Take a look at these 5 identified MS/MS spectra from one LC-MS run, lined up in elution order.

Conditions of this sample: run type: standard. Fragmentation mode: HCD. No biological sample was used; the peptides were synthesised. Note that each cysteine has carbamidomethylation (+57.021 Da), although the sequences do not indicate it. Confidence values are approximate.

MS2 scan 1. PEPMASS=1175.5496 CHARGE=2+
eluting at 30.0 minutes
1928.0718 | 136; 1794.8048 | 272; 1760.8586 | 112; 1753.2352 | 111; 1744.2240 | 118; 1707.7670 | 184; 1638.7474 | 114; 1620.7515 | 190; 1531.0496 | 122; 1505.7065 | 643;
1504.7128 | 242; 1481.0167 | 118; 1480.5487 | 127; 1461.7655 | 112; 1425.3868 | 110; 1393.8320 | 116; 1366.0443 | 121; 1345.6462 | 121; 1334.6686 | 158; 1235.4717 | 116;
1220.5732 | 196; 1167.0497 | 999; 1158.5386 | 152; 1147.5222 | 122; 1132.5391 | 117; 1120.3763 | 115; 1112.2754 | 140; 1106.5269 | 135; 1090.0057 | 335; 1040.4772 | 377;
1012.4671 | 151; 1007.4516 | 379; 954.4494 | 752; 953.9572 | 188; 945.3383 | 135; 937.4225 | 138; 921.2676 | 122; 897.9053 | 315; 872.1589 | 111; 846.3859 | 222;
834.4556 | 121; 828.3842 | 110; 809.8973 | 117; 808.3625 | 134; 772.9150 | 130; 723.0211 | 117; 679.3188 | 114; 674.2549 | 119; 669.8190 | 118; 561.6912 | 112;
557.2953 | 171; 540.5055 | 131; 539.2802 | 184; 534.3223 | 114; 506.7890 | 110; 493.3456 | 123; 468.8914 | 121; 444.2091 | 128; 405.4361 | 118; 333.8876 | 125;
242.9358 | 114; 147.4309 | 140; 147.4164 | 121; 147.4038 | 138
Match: ATVGDISSDGNLNVAQEECSRK
Estimated probability: 90%
Assignments: 679.3188 -> y5; 808.3625 -> y6; 1007.4516 -> y8; 1106.5269 -> y9; 1220.5732 -> y10; 1504.7128 -> y13; 953.9572 -> y17^2; 444.2091 -> b5; 557.2953 -> b6; 846.3859 -> b9; 539.2802 -> b6-18; 828.3842 -> b9-18; 1167.0497 -> prec-17^2

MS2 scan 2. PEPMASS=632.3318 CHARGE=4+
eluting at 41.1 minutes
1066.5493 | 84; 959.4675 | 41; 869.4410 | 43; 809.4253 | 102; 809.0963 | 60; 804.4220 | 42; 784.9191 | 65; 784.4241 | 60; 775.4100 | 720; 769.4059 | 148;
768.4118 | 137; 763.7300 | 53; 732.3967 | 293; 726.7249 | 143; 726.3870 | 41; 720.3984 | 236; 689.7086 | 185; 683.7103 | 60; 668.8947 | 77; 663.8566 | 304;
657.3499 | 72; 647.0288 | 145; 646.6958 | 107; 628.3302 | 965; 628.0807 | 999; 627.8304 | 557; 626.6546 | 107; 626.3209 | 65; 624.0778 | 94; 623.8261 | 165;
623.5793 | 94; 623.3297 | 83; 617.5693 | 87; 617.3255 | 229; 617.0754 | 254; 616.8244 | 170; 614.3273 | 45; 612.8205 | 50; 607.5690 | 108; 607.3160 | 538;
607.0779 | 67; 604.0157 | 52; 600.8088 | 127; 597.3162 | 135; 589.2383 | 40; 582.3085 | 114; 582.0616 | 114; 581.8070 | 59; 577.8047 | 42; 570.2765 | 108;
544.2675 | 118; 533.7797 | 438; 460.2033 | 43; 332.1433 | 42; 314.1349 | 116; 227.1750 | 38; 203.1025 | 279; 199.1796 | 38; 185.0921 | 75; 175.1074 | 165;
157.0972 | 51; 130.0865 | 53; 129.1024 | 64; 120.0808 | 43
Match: TTEQEEKLQLLFPSETHSPLAK
Estimated probability: 90%
Assignments: 1066.5493 -> y10; 533.7797 -> y10^2; 607.3160 -> y11^2; 663.8566 -> y12^2; 720.3984 -> y13^2; 784.4241 -> y14^2; 646.6958 -> y17^3; 689.7086 -> y18^3; 732.3967 -> y19^3; 775.4100 -> y20^3; 581.8070 -> y20^4; 809.0963 -> y21^3; 203.1025 -> b2; 332.1433 -> b3; 460.2033 -> b4; 959.4675 -> b8; 544.2675 -> b9^2; 600.8088 -> b10^2; 657.3499 -> b11^2; 129.1024 -> y1-18; 130.0865 -> y1-17; 185.0921 -> b2-18; 314.1349 -> b3-18; 175.1074 -> a2; 627.8304 -> prec-18^4; 628.0807 -> prec-17^4; 199.1796 -> int(LL-28); 227.1750 -> int(LL); 120.0808 -> F immonium; 582.0616 -> y20^4 13C; 582.3085 -> y20^4 13C2; 628.3302 -> prec-17^4 13C; 647.0288 -> y17^3 13C; 784.9191 -> y14^2 13C; 809.4253 -> y21^3 13C

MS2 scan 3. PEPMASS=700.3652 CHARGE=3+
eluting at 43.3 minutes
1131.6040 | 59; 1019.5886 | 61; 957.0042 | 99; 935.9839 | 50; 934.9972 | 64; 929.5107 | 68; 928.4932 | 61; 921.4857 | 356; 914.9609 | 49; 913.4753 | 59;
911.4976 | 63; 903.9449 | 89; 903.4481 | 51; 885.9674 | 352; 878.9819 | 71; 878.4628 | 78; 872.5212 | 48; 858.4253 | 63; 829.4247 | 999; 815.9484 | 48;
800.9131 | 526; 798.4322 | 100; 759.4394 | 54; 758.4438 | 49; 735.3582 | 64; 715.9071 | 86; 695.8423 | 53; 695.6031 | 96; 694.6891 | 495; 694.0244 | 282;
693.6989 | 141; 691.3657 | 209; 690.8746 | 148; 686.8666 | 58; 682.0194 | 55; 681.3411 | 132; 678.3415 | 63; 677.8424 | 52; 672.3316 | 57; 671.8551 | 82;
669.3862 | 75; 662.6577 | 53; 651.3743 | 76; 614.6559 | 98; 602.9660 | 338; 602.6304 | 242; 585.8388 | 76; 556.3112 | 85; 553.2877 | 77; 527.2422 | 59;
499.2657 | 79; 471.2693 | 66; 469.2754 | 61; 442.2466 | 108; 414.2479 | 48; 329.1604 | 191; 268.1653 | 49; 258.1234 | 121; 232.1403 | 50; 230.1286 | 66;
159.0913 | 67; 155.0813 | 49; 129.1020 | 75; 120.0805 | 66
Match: WAALGPMGGTGSGRAVLGLDGR
Estimated probability: 90%
Assignments: 232.1403 -> y2; 686.8666 -> y15^2; 800.9131 -> y17^2; 829.4247 -> y18^2; 885.9674 -> y19^2; 921.4857 -> y20^2; 614.6559 -> y20^3; 957.0042 -> y21^2; 258.1234 -> b2; 329.1604 -> b3; 442.2466 -> b4; 499.2657 -> b5; 230.1286 -> a2; 414.2479 -> a4; 471.2693 -> a5; 694.6891 -> prec-17^3; 155.0813 -> int(GP); 268.1653 -> int(LGP); 159.0913 -> W immonium

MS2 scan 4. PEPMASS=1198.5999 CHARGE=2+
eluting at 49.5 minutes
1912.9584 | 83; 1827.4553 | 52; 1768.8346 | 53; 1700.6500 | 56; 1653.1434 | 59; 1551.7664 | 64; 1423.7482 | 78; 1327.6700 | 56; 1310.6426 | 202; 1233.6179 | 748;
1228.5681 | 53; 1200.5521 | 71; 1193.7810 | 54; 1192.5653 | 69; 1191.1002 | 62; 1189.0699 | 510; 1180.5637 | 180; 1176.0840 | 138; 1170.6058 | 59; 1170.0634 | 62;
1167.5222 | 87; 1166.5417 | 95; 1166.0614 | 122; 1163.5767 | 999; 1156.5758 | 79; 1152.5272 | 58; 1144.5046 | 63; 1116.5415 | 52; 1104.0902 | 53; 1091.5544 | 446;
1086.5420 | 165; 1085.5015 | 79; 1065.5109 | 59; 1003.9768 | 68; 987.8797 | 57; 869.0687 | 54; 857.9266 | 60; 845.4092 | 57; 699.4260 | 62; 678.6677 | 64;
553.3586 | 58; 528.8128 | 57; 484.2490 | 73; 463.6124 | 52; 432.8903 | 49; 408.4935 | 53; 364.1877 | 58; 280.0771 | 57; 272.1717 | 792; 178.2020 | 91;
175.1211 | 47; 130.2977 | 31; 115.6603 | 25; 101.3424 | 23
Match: VDMKELEQLFPPASAAGQPDPR
Estimated probability: 90%
Assignments: 175.1211 -> y1; 272.1717 -> y2; 484.2490 -> y4; 1163.5767 -> y12; 1310.6426 -> y13; 1423.7482 -> y14; 1551.7664 -> y15; 1091.5544 -> y20^2; 845.4092 -> b7; 1086.5420 -> b9; 1233.6179 -> b10; 1912.9584 -> b18

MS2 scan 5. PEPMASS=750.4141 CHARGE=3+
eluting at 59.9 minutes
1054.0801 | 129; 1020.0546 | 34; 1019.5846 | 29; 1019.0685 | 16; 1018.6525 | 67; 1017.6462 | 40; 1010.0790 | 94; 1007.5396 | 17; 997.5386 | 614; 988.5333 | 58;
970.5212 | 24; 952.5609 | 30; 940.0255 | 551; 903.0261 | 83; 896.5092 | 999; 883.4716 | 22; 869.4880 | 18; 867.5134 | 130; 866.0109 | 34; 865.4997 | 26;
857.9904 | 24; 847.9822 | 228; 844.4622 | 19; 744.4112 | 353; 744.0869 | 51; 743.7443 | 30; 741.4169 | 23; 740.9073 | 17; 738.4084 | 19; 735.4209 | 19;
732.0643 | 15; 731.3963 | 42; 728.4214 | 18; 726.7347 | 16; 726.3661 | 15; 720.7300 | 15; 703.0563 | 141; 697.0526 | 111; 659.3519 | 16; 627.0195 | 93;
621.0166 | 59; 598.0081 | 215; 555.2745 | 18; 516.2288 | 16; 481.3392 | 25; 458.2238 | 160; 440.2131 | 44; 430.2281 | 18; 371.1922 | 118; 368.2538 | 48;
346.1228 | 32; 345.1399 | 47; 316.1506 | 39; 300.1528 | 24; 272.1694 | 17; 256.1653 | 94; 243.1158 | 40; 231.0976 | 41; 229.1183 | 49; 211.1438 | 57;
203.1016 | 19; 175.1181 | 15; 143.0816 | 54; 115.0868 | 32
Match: AALDSPPGALAELAKLAWELGR
Estimated probability: 90%
Assignments: 175.1181 -> y1; 844.4622 -> y7; 735.4209 -> y13^2; 847.9822 -> y16^2; 896.5092 -> y17^2; 940.0255 -> y18^2; 997.5386 -> y19^2; 1054.0801 -> y20^2; 703.0563 -> y20^3; 726.7347 -> y21^3; 143.0816 -> b2; 256.1653 -> b3; 371.1922 -> b4; 458.2238 -> b5; 555.2745 -> b6; 988.5333 -> y19-18^2; 440.2131 -> b5-18; 115.0868 -> a2; 430.2281 -> a5; 744.4112 -> prec-18^3; 229.1183 -> int(LD); 300.1528 -> int(ALD); 316.1506 -> int(LDS)